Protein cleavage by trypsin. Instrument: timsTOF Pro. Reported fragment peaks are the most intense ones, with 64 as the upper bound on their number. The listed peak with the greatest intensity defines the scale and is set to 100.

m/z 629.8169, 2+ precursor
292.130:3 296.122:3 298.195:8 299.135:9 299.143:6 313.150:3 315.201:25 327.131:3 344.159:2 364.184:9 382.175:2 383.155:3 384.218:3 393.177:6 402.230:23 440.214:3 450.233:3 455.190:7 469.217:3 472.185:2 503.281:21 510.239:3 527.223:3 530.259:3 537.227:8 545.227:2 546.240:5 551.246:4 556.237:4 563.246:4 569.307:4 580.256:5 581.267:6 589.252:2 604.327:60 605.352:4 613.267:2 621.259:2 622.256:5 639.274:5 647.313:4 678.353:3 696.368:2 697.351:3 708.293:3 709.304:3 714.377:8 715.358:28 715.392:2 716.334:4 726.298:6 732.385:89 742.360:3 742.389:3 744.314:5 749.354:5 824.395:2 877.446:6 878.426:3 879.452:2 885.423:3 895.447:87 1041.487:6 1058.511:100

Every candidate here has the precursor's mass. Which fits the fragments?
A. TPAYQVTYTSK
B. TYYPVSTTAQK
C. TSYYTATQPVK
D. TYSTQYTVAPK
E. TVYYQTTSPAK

The peptide is TVYYQTTSPAK (E). Matched b and y ions by option: 0 for A, 0 for B, 0 for C, 3 for D and 9 for E.

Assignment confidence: secure, 99%
Explained peaks: internal YQ (292.130), internal YY-CO (299.135), y3 (315.201), internal YY (327.131), b3 (364.184), y4-H2O (384.218), internal YQT (393.177), y4 (402.230), internal YYQ (455.190), y5 (503.281), internal YYQT (556.237), y6 (604.327), y7-H2O (714.377), y7-NH3 (715.358), y7 (732.385), y8-H2O (877.446), y8-NH3 (878.426), y8 (895.447), b9 (1041.487), y9 (1058.511)